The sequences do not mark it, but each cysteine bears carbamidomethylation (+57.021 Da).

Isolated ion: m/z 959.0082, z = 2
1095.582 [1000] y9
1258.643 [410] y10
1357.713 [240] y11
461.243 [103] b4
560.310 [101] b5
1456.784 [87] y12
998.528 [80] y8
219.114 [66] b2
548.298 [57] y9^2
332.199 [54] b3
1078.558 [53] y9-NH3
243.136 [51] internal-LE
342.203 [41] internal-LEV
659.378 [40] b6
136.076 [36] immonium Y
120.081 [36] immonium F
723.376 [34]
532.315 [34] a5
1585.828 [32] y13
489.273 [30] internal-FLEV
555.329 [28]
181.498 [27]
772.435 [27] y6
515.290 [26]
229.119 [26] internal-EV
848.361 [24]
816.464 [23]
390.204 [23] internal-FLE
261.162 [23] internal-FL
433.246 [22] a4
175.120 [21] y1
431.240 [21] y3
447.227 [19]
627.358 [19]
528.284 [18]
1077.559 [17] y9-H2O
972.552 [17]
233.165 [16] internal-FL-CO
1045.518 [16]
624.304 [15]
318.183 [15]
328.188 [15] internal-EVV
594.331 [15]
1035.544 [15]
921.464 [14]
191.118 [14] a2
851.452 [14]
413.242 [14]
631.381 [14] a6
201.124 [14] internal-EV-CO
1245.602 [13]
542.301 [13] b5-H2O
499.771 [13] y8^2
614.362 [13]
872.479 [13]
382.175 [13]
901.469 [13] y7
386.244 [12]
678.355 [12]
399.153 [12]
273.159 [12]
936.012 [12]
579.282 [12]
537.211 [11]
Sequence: AFLEVVYPPEVLEQQR
Posterior probability: 99%
Elemental formula: C89H137N21O26
Precursor mass error: -1.3 ppm
Explained intensity: 85%
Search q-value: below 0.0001
Measured neutral mass: 1916.002 Da
Order not shown by the fragments: A1-F2, V11-E13

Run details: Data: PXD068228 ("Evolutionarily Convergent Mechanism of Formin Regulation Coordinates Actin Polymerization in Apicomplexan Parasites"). organism=Toxoplasma gondii ME49. The study asks how formin 1 (FRM1) in Toxoplasma gondii is positioned at the parasite apex and regulated during the switch from intracellular replication to motility. Proteins bound to beads, likely co-purifying with FRM1, were identified by mass spectrometry; this revealed a complex with a protein methyltransferase. Conditions of this sample: strain: ME49; extract: in-gel tryptic digest. Proteolytic enzyme: trypsin. MS used: Orbitrap Eclipse.